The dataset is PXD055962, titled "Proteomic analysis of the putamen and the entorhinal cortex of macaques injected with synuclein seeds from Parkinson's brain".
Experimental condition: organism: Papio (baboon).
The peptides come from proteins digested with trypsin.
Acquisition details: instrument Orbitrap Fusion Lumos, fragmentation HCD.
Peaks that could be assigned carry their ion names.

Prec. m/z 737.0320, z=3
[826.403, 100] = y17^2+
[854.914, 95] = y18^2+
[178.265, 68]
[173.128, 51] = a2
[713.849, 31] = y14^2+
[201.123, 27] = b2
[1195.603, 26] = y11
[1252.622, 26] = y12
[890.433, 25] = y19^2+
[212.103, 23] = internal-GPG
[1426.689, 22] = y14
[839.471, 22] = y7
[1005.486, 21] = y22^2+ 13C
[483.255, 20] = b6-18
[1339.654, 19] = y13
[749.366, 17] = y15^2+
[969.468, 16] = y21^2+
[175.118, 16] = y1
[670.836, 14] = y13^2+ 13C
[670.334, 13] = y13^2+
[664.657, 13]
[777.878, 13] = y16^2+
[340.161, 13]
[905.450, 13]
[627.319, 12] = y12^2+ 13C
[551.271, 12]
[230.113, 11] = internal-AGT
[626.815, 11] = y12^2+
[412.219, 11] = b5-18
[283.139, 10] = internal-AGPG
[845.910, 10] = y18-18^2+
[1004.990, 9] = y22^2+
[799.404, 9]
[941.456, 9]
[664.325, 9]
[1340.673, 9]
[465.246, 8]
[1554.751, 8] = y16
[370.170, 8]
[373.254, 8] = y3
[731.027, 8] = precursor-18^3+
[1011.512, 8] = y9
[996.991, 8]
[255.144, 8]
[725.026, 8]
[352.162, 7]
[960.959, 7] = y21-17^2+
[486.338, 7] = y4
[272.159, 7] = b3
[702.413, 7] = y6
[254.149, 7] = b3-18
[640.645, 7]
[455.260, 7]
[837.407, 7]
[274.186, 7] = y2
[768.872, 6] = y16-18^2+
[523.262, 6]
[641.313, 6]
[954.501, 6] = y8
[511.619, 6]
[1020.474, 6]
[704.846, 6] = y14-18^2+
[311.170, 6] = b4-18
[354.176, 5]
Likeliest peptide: SLAGTAGPGASSGPSGDHSELVVR, probability 99%
Mods: none
Formula: C91H149N29O35
Calculated mass: 2208.0771 Da
Error: -1.3 ppm
Matched intensity: 75%
Bonds covered: 19 of 23
Residues the ladder does not order: S1-L2, G4-T5, P14-S15, S19-E20